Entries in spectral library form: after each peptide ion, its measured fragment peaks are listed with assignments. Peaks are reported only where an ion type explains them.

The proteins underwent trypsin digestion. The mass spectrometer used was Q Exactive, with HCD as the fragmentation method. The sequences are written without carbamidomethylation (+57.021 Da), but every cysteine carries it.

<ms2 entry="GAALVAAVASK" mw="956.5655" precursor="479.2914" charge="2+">
<m_z>72.082 84.082 86.097 101.072 129.066 129.103 130.087 147.113 200.103 234.145 242.150 258.145 285.193 305.182 313.187 475.287 546.326 645.393</m_z>
<y>55 40 100 20 18 87 23 33 30 12 14 9 7 14 10 5 16 13</y>
<ann>"immonium V" "immonium K-17" "immonium L/I" "a2" "b2" "y1-18" "y1-17" "y1" "b3" "y2" "internal-VAA" "internal-VAS" "a4" "y3" "b4" "y5" "y6" "y7"</ann>
</ms2>
Probability correct: 99%